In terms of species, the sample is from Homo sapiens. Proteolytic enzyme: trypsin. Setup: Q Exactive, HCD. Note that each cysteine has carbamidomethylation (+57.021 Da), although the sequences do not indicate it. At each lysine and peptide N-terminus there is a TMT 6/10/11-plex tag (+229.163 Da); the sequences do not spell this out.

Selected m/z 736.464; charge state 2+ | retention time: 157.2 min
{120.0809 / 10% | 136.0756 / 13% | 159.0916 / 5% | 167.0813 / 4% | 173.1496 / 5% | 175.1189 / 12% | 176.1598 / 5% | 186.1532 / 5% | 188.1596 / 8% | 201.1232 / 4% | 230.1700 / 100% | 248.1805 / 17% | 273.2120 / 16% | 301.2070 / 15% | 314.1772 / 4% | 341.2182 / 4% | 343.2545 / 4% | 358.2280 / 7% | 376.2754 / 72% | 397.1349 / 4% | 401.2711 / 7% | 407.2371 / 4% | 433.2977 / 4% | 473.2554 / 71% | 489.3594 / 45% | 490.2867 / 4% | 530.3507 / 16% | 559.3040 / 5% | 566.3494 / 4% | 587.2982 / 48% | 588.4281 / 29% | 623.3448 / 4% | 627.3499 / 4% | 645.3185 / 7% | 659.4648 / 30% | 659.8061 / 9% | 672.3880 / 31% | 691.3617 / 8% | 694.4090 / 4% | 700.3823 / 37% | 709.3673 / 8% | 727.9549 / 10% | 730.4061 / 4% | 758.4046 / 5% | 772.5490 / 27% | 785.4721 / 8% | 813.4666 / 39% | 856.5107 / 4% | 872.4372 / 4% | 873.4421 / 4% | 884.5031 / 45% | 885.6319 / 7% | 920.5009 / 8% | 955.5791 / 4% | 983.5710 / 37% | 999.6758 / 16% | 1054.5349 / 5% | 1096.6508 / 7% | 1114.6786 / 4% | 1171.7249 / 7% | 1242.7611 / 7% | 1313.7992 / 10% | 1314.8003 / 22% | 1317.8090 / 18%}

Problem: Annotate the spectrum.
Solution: 376.2754 is y(1) +K | 489.3594 is y(2) +L | 588.4281 is y(3) +V | 659.4648 is y(4) +A | 772.5490 is y(5) +L | 885.6319 is y(6) +I | 999.6758 is y(7) +N | 1171.7249 is y(9) +GD | 301.2070 is b(1) +A | 358.2280 is b(2) +G | 473.2554 is b(3) +D | 587.2982 is b(4) +N | 700.3823 is b(5) +I | 813.4666 is b(6) +L | 884.5031 is b(7) +A | 983.5710 is b(8) +V | 1096.6508 is b(9) +L | 273.2120 is a(1) | 559.3040 is a(4) | 672.3880 is a(5) | 785.4721 is a(6) | 856.5107 is a(7) | 955.5791 is a(8) | 727.9549 is parent-NH3 2+ | 341.2182 is internal NIL | 230.1700 is intact tag

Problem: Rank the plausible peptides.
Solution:
  AGDNILAVLK, probability 99%

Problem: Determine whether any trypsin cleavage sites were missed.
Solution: The peptide contains none.